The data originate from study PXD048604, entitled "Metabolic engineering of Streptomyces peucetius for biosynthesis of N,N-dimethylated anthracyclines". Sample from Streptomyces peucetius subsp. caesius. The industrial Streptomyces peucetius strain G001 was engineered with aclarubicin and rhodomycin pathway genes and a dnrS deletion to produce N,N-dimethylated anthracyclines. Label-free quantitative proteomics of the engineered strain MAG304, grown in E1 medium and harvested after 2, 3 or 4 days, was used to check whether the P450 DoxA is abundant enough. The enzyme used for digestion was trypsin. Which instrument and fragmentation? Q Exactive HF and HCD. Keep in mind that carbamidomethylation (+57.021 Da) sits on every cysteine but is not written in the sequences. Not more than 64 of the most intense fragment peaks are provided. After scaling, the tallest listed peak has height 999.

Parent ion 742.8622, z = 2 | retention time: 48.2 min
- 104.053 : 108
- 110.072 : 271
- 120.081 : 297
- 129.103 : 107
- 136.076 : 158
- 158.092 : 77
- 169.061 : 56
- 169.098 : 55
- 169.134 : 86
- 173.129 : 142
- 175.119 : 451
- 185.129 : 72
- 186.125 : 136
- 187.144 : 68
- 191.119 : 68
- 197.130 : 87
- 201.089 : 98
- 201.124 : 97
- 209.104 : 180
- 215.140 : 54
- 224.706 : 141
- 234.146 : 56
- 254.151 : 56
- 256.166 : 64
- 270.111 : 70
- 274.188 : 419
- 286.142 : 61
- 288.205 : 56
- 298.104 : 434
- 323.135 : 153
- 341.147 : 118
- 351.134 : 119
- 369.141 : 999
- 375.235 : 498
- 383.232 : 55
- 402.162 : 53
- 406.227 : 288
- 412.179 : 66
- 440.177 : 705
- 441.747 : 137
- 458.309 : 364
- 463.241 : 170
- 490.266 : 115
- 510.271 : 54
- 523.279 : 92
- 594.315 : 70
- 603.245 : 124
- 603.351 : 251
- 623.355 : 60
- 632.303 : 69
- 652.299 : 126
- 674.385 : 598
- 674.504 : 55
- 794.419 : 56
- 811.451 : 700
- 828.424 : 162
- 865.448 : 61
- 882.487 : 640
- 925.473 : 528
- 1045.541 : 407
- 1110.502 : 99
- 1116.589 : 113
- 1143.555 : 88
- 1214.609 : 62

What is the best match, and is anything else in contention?
(pyro)-QGEAAYAHALDSLR, 0.99

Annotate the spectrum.
mz,ion
110.072,imm. H
136.076,imm. Y
158.092,y1-NH3+
169.061,b2+
173.129,int(SL-CO)
175.119,y1+
185.129,int(AL)
201.089,int(EA)
201.124,int(SL)
209.104,int(AH)
270.111,a3+
288.205,y2+
298.104,b3+
341.147,a4+
351.134,b4-H2O+
369.141,b4+
375.235,y3+
406.227,y7++
440.177,b5+
441.747,y8++
490.266,y4+
523.279,y9++
594.315,y11++
603.245,b6+
603.351,y5+
674.385,y6+
794.419,y7-NH3+
811.451,y7+
865.448,y8-NH3+
882.487,y8+
1045.541,y9+
1110.502,b11+
1116.589,y10+

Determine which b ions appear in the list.
b2, b3, b4, b5, b6 and b11.